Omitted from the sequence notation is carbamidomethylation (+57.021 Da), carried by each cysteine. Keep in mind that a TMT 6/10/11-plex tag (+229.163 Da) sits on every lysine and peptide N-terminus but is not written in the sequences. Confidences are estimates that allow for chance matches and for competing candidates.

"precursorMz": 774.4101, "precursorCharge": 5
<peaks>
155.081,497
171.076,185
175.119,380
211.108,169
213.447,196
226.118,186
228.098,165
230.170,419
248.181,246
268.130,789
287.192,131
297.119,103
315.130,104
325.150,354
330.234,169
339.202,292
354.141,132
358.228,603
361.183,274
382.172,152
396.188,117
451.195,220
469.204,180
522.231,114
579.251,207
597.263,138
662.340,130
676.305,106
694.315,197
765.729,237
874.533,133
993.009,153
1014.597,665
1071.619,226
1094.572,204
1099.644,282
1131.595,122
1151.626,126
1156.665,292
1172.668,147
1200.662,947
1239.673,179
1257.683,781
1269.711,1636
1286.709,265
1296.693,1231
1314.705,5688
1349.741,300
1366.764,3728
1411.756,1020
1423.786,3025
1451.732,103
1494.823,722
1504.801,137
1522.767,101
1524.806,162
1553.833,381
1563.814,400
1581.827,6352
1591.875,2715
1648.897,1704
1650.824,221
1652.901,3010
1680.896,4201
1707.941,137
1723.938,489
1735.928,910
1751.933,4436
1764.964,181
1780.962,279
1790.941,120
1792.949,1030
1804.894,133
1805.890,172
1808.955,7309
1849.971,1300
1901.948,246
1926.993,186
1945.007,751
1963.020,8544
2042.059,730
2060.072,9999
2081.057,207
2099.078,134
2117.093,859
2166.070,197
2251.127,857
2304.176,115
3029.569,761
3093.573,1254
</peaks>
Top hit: GAP(+15.99)GEKGEGGPP(+15.99)GVAGPP(+15.99)GGSGPAGPP(+15.99)GPQGVKGER
Reliability: likely
Other contenders: -
Precursor neutral mass: 3867.014 Da
Ion assignments: 155.081: GP internal, 171.076: P(+15.99)G internal, 175.119: y1, 211.108: PP(+15.99) internal, 226.118: PQ internal, 228.098: P(+15.99)GG internal, 230.170: whole tag, 268.130: GPP(+15.99) internal, 287.192: b1, 315.130: P(+15.99)GGS internal, 325.150: GGPP(+15.99) internal, 330.234: a2, 358.228: b2, 361.183: y3, 396.188: P(+15.99)GPQ internal, 469.204: PP(+15.99)GGSG internal, 874.533: y6, 1014.597: b6, 1071.619: b7, 1094.572: y22²⁺, 1099.644: y8, 1156.665: y9, 1172.668: a8, 1200.662: b8, 1239.673: b9-H2O, 1257.683: b9, 1269.711: y10, 1286.709: a10, 1296.693: b10-H2O, 1314.705: b10, 1349.741: y11-NH3, 1366.764: y11, 1411.756: b11, 1423.786: y12, 1494.823: y13, 1524.806: b12, 1553.833: a13, 1563.814: b13-H2O, 1581.827: b13, 1591.875: y14, 1648.897: y15, 1652.901: a14, 1680.896: b14, 1723.938: a15, 1735.928: y16, 1751.933: b15, 1780.962: a16, 1790.941: b16-H2O, 1792.949: y17, 1808.955: b16, 1849.971: y18, 1945.007: y19-H2O, 1963.020: y19, 2042.059: y20-H2O, 2060.072: y20, 2099.078: y21-H2O, 2117.093: y21

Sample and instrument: Organism(s): Homo sapiens. Conditions of this sample: material: esophageal biopsy; multiplexed: Barrett's esophagus, paired adjacent normal and non-Barrett's control biopsies. The digesting enzyme was trypsin. The data come from Q Exactive HF-X. Fragment m/z values are singly charged equivalents where a charge could be assigned, and as recorded otherwise.